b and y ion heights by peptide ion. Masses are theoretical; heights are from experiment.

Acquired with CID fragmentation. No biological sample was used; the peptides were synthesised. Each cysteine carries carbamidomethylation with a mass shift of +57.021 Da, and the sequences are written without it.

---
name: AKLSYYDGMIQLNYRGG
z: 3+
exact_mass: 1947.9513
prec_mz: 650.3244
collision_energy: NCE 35
x: [1270.614, 1142.555, 1108.557, 1051.535, 1029.471, 939.464, 937.467, 920.495, 908.956, 898.430, 875.417, 841.409, 807.411, 749.374, 726.382, 693.827, 692.352, 679.352, 635.810, 612.296, 571.781, 566.268, 563.319, 526.271, 515.239, 460.751, 452.225, 421.208, 404.209, 400.255, 340.180, 313.223, 289.162, 283.638, 282.163, 200.139]
intensity: [5, 15, 1, 15, 28, 3, 9, 7, 28, 6, 19, 10, 54, 19, 16, 11, 27, 66, 59, 100, 18, 82, 28, 11, 6, 12, 30, 1, 17, 3, 10, 3, 6, 3, 2, 2]
ann: ["b11", "b10", "y10", "y9", "b9", "y16++", "b16++", "y8", "b15++", "b8", "y15++", "b7", "y7", "b13++", "b6", "y12++", "b12++", "y6", "b11++", "y11++", "b10++", "y5", "b5", "y9++", "b9++", "y8++", "y4", "b7++", "y7++", "b4", "y6++", "b3", "y3", "y5++", "b5++", "b2"]

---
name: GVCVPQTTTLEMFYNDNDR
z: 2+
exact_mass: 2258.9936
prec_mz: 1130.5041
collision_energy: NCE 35
x: [1943.880, 1856.819, 1844.812, 1747.759, 1741.792, 1627.750, 1619.701, 1518.653, 1464.686, 1417.605, 1317.618, 1316.558, 1203.474, 1186.577, 1101.993, 1074.431, 1057.535, 1052.459, 972.444, 944.451, 943.390, 922.910, 874.383, 843.403, 810.354, 796.322, 742.355, 709.306, 641.308, 633.259, 519.216, 513.249, 416.196, 404.189, 317.128]
intensity: [6, 2, 100, 6, 6, 11, 19, 21, 22, 22, 21, 19, 49, 24, 30, 47, 20, 23, 36, 17, 44, 91, 9, 12, 1, 42, 4, 2, 3, 23, 4, 4, 9, 6, 1]
ann: ["y16", "b16", "y15", "y14", "b15", "b14", "y13", "y12", "b13", "y11", "b12", "y10", "y9", "b11", "y18++", "y8", "b10", "y17++", "y16++", "b9", "y7", "y15++", "y14++", "b8", "y13++", "y6", "b7", "y11++", "b6", "y5", "y4", "b5", "b4", "y3", "b3"]

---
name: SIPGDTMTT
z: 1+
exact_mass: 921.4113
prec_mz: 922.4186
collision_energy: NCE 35
x: [835.387, 803.360, 722.303, 702.313, 625.250, 571.272, 568.228, 470.225, 453.201, 355.198, 352.154, 298.176]
intensity: [1, 7, 100, 4, 1, 1, 1, 1, 1, 1, 1, 1]
ann: ["y8", "b8", "y7", "b7", "y6", "b6", "y5", "b5", "y4", "b4", "y3", "b3"]

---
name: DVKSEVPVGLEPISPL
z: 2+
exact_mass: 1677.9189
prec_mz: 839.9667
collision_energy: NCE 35
x: [1547.832, 1464.831, 1450.779, 1363.747, 1336.736, 1250.663, 1249.704, 1153.610, 1120.661, 1024.567, 1021.593, 924.540, 911.483, 854.462, 825.472, 782.453, 774.419, 768.450, 755.393, 732.919, 725.893, 682.377, 658.341, 655.366, 577.309, 559.272, 526.324, 456.245, 430.230, 429.271, 343.198, 316.187]
intensity: [1, 1, 22, 16, 6, 1, 1, 31, 4, 21, 100, 1, 2, 7, 10, 8, 14, 3, 3, 6, 7, 2, 61, 17, 1, 4, 22, 1, 1, 1, 1, 8]
ann: ["b15", "y14", "b14", "b13", "y13", "b12", "y12", "b11", "y11", "b10", "y10", "y9", "b9", "b8", "y8", "y15++", "b15++", "y7", "b7", "y14++", "b14++", "b13++", "b6", "y6", "b11++", "b5", "y5", "b9++", "b4", "y4", "b3", "y3"]

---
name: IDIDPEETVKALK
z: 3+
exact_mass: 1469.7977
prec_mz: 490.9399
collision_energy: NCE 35
x: [1211.615, 1140.578, 1129.610, 1014.583, 1012.483, 917.530, 913.415, 812.367, 788.488, 683.325, 679.364, 662.853, 659.445, 621.851, 606.311, 565.309, 558.397, 554.282, 507.795, 459.329, 459.269, 457.229, 394.747, 342.202, 331.234, 330.226, 279.702, 260.197, 230.168, 229.118, 166.121, 147.113]
intensity: [1, 1, 1, 1, 1, 1, 1, 1, 1, 1, 71, 1, 1, 100, 1, 36, 1, 1, 32, 1, 1, 6, 2, 3, 1, 1, 1, 1, 1, 19, 1, 1]
ann: ["b11", "b10", "y10", "y9", "b9", "y8", "b8", "b7", "y7", "b6", "y12++", "b12++", "y6", "y11++", "b11++", "y10++", "y5", "b5", "y9++", "y4", "y8++", "b4", "y7++", "b3", "y3", "y6++", "y5++", "y2", "y4++", "b2", "y3++", "y1"]

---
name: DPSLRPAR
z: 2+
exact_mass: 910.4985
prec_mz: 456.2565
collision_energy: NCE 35
x: [796.479, 737.394, 699.426, 666.357, 612.394, 569.304, 499.310, 413.203, 398.743, 369.201, 350.217, 343.209, 333.682, 306.701, 300.119, 285.156, 250.159, 246.156, 213.087, 175.119]
intensity: [1, 1, 1, 1, 1, 1, 1, 1, 100, 1, 2, 1, 1, 1, 1, 1, 1, 1, 1, 1]
ann: ["y7", "b7", "y6", "b6", "y5", "b5", "y4", "b4", "y7++", "b7++", "y6++", "y3", "b6++", "y5++", "b3", "b5++", "y4++", "y2", "b2", "y1"]

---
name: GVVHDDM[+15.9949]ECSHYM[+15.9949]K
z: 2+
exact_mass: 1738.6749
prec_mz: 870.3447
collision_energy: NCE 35
x: [1583.592, 1484.524, 1446.541, 1347.465, 1283.478, 1232.438, 1146.419, 1117.411, 1059.387, 970.376, 899.356, 841.333, 797.292, 792.300, 770.314, 742.766, 723.774, 681.302, 674.236, 642.243, 623.278, 594.270, 559.209, 530.197, 508.251, 457.212, 393.224, 294.148]
intensity: [2, 10, 10, 25, 42, 36, 7, 26, 17, 7, 19, 27, 87, 53, 23, 100, 19, 19, 5, 10, 40, 8, 2, 9, 28, 18, 26, 5]
ann: ["y12", "y11", "b12", "y10", "b11", "y9", "b10", "y8", "b9", "y7", "b8", "y6", "b13++", "y12++", "b7", "y11++", "b12++", "y5", "y10++", "b11++", "b6", "y4", "y8++", "b9++", "b5", "y3", "b4", "y2"]

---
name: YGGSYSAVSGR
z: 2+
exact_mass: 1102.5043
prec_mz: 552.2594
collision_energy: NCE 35
x: [940.448, 929.400, 883.427, 872.378, 826.405, 785.346, 739.373, 686.278, 615.241, 576.310, 528.209, 489.278, 470.728, 442.217, 418.241, 413.706, 370.190, 365.146, 319.172, 288.659, 278.114, 245.143, 232.140, 221.092, 175.119]
intensity: [19, 1, 37, 4, 17, 14, 65, 8, 6, 100, 18, 44, 2, 3, 45, 1, 1, 15, 61, 1, 9, 1, 9, 17, 2]
ann: ["y10", "b10", "y9", "b9", "y8", "b8", "y7", "b7", "b6", "y6", "b5", "y5", "y10++", "y9++", "y4", "y8++", "y7++", "b4", "y3", "y6++", "b3", "y5++", "y2", "b2", "y1"]

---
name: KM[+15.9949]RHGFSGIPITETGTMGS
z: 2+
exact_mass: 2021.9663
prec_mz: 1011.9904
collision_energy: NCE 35
x: [1894.879, 1747.843, 1729.869, 1628.821, 1591.742, 1571.800, 1470.752, 1454.683, 1397.662, 1341.710, 1250.593, 1240.662, 1163.561, 1127.578, 1106.540, 1030.525, 993.456, 959.469, 947.943, 930.958, 917.441, 896.403, 874.425, 865.438, 860.420, 814.914, 796.375, 786.404, 783.319, 773.388, 735.880, 682.271, 671.358, 626.319, 569.298, 564.293, 553.229, 452.181, 432.239, 395.159, 294.112]
intensity: [1, 2, 1, 1, 4, 1, 9, 4, 1, 3, 2, 14, 2, 3, 1, 47, 100, 89, 22, 37, 7, 4, 6, 17, 4, 8, 3, 9, 14, 7, 7, 6, 3, 3, 4, 1, 7, 1, 1, 1, 1]
ann: ["y18", "y17", "b16", "b15", "y16", "b14", "b13", "y15", "y14", "b12", "y13", "b11", "y12", "b10", "y11", "b9", "y10", "b18++", "y18++", "b17++", "b8", "y9", "y17++", "b16++", "b7", "b15++", "y16++", "b14++", "y8", "b6", "b13++", "y7", "b12++", "b5", "b4", "b10++", "y6", "y5", "b3", "y4", "y3"]

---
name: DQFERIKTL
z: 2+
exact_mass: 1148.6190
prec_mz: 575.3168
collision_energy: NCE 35
x: [1034.599, 1018.532, 917.484, 906.541, 789.389, 759.472, 676.305, 630.430, 520.204, 517.803, 509.769, 474.329, 459.246, 453.774, 395.198, 391.161, 380.240, 361.245, 338.656, 315.719, 244.093, 233.150]
intensity: [1, 1, 80, 35, 32, 17, 10, 15, 4, 70, 100, 4, 10, 16, 1, 6, 1, 10, 1, 1, 23, 24]
ann: ["y8", "b8", "b7", "y7", "b6", "y6", "b5", "y5", "b4", "y8++", "b8++", "y4", "b7++", "y7++", "b6++", "b3", "y6++", "y3", "b5++", "y5++", "b2", "y2"]

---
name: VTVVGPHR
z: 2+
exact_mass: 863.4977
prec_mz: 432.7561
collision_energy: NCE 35
x: [765.437, 690.393, 664.389, 565.320, 553.334, 466.252, 456.282, 409.231, 399.260, 383.222, 345.700, 332.698, 312.178, 300.192, 283.164, 233.630, 201.123, 175.119]
intensity: [3, 7, 44, 66, 1, 100, 4, 33, 17, 30, 1, 42, 1, 14, 13, 2, 13, 5]
ann: ["y7", "b7", "y6", "y5", "b6", "y4", "b5", "y3", "b4", "y7++", "b7++", "y6++", "y2", "b3", "y5++", "y4++", "b2", "y1"]

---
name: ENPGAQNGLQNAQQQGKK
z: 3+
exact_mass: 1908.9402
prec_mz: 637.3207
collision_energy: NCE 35
x: [1029.544, 1009.470, 901.485, 890.956, 882.425, 881.411, 833.935, 785.408, 768.327, 756.898, 721.379, 716.405, 711.306, 657.350, 600.328, 597.263, 588.346, 571.817, 515.275, 469.204, 460.288, 451.246, 398.167, 394.225, 358.706, 341.146, 332.229, 275.208, 244.093]
intensity: [1, 1, 1, 1, 1, 1, 100, 13, 1, 14, 41, 1, 1, 26, 4, 1, 1, 1, 2, 1, 1, 9, 1, 1, 1, 1, 1, 1, 4]
ann: ["y9", "b10", "y8", "y17++", "b17++", "b9", "y16++", "y15++", "b8", "y14++", "y13++", "y6", "b7", "y12++", "y11++", "b6", "y5", "y10++", "y9++", "b5", "y4", "y8++", "b4", "y7++", "y6++", "b3", "y3", "y2", "b2"]

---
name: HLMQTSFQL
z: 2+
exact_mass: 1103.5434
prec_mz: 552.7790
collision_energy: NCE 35
x: [973.456, 967.492, 854.408, 845.397, 723.367, 698.329, 611.297, 595.309, 510.249, 494.261, 487.232, 423.202, 407.229, 382.191, 349.668, 306.152, 260.160, 251.150]
intensity: [22, 1, 1, 36, 2, 40, 16, 6, 22, 10, 100, 34, 10, 4, 1, 1, 13, 3]
ann: ["b8", "y8", "y7", "b7", "y6", "b6", "b5", "y5", "b4", "y4", "b8++", "b7++", "y3", "b3", "b6++", "b5++", "y2", "b2"]